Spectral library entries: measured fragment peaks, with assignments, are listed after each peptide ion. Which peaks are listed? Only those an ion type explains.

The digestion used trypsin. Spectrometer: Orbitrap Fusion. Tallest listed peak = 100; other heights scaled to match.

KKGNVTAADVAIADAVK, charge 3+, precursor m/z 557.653
    145.096 5 int(TA-CO)
    147.112 7 y1
    173.091 7 int(TA)
    187.107 9 int(DV-CO)
    215.102 4 int(DV)
    246.181 6 y2
    258.108 11 int(AAD)
    286.139 8 int(ADV)
    300.155 4 int(IAD)
    308.686 4 y6 2+
    314.694 3 b6 2+
    317.217 8 y3
    341.205 5 b7-H2O 2+
    350.211 6 b7 2+
    357.177 9 int(AADV)
    359.155 4 int(TAAD)
    371.192 6 int(AIAD)
    385.729 5 b8 2+
    432.244 10 y4
    434.734 5 b9-NH3 2+
    443.242 45 b9 2+
    492.778 15 b10 2+
    503.282 39 y5
    527.329 9 b5
    528.296 11 b11 2+
    616.366 70 y6
    628.373 7 b6
    687.403 100 y7
    699.414 12 b7
    770.451 12 b8
    786.471 20 y8
    867.467 4 b9-H2O
    885.477 41 b9
    901.496 29 y9
    972.535 13 y10
    984.545 9 b10
    1043.571 6 y11
    1055.582 9 b11
Reliability: 99%

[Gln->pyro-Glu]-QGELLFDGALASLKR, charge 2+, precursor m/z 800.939
    141.065 3 a2
    175.118 13 y1
    298.103 14 b3
    303.211 4 y2
    383.193 41 a4
    393.176 4 b4-H2O
    408.260 7 y8 2+
    411.188 100 b4
    496.276 13 a5
    503.330 14 y4
    524.272 49 b5
    539.307 15 y10 2+
    574.369 19 y5
    595.849 17 y11 2+
    652.392 10 y12 2+
    671.336 9 b6
    687.452 22 y6
    758.488 7 y7
    791.930 7 precursor-H2O 2+
    792.439 10 precursor-H2O 2+ isotope
    815.509 67 y8
    843.396 5 b8
    914.427 5 b9
    930.536 76 y9
    1060.581 7 y10-NH3
    1077.605 91 y10
    1190.679 19 y11
Reliability: 99%

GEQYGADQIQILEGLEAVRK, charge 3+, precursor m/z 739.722
    159.076 16 a2
    187.071 27 b2
    315.129 34 b3
    584.342 12 y5-H2O
    602.355 20 y5
    733.721 12 precursor-H2O 3+
    734.051 18 precursor-NH3 3+
    748.935 13 y13 2+
    772.466 22 y7
    806.454 33 y14 2+
    841.971 15 y15 2+
    870.483 100 y16 2+
    901.503 31 y8
    952.018 61 y17 2+
    1007.521 34 y18-NH3 2+
    1127.671 23 y10
    1255.731 23 y11
Reliability: 99%